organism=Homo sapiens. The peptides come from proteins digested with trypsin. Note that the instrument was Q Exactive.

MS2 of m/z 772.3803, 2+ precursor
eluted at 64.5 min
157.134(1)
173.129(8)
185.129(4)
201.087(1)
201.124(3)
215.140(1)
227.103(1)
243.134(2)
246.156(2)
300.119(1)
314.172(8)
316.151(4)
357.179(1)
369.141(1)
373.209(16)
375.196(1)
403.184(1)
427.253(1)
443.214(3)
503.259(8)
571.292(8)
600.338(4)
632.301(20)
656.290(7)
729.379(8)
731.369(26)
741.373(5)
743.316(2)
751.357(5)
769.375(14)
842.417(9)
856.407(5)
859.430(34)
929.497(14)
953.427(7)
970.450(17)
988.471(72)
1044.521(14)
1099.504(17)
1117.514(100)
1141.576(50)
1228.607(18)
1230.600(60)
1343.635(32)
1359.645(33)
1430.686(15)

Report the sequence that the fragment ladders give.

A neutral mass of 1542.746 Da follows from the precursor at m/z 772.3803 with charge 2+.

y series, reading in from the C-terminus, initial value water plus a proton (19.018):
y2 246.156: +227.138 = a gap, perhaps A + R, or L/I + N, or Q + V
y3 375.196: +129.040 = E
y4 503.259: +128.063 = Q
y5 632.301: +129.042 = E
y6 731.369: +99.068 = V
y7 859.430: +128.061 = Q
y8 988.471: +129.041 = E
y9 1117.514: +129.043 = E
y10 1230.600: +113.086 = L/I
y11 1359.645: +129.045 = possibly E
y12 1430.686: +71.041 = A
Spacing between the final y ion and MH+: 113.07 = L/I

Take a proton (1.007) as the start and read the b series from the N-terminus:
b2 185.129: +184.122 = a gap, perhaps A + L/I
b3 314.172: +129.043 = possibly E
b4 427.253: +113.081 = L/I

Combined: LA[129.043 Da]LEEQVEQE[227.138 Da]. These steps give only the mass of each gap. L = Leu or Ile.

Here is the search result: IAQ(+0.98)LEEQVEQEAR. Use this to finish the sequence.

The gap of 129.043 is Q(+0.98), calculated 129.043.
The gap of 227.138 is AR, calculated 227.138.
Calculated mass 1542.753 Da; observed 1542.746 Da.

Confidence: firm
Peaks accounted for: {"a2+": 157.134, "b2+": 185.129, "AQ(+0.98) internal": 201.087, "Q(+0.98)L-CO internal": 215.140, "Q(+0.98)L internal": 243.134, "y2+": 246.156, "b3+": 314.172, "EQV internal": 357.179, "y3+": 375.196, "b4+": 427.253, "AQ(+0.98)LE internal": 443.214, "y4+": 503.259, "y5+": 632.301, "y6+": 731.369, "y7+": 859.430, "y8+": 988.471, "y9-H2O+": 1099.504, "y9+": 1117.514, "y10+": 1230.600, "y11+": 1359.645, "y12+": 1430.686}